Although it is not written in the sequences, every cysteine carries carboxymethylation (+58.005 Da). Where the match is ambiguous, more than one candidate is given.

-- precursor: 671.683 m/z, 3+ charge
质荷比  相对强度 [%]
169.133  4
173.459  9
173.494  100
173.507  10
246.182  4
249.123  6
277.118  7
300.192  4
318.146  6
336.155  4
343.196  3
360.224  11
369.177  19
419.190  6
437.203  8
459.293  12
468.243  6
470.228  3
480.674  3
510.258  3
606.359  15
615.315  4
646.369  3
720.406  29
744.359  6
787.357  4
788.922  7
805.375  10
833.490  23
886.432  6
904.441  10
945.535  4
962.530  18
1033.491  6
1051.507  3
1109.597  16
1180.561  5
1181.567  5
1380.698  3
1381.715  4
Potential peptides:
1. TSFTPVGDVFELNFVNVK | almost certain
Molecular formula: C94H141N21O28
Calculated monoisotopic mass: 2012.0255 Da
Matched intensity: 62%
Bond coverage: 11 of 17
Precursor neutral mass: 2012.027 Da
Order taken from the database: T1-F3, P5-D8, V17-K18
What each peak is: 246.182 -> y2, 249.123 -> internal FT, 277.118 -> internal FE, 318.146 -> b3-H2O, 336.155 -> b3, 343.196 -> y3-NH3, 360.224 -> y3, 369.177 -> internal PVGD, 419.190 -> b4-H2O, 437.203 -> b4, 459.293 -> y4, 468.243 -> internal PVGDV, 606.359 -> y5, 615.315 -> b6-H2O, 720.406 -> y6, 787.357 -> b8-H2O, 788.922 -> y14++, 805.375 -> b8, 833.490 -> y7, 886.432 -> b9-H2O, 904.441 -> b9, 962.530 -> y8, 1033.491 -> b10-H2O, 1051.507 -> b10, 1109.597 -> y9, 1180.561 -> b11, 1181.567 -> b11 13C

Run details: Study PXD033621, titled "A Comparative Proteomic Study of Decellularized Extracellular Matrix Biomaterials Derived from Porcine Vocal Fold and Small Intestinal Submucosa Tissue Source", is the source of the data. Sample origin: Sus scrofa. Sample details: material: vocal fold; treatment: decellularized. For digestion, trypsin was used. The instrument in this experiment was Orbitrap Fusion.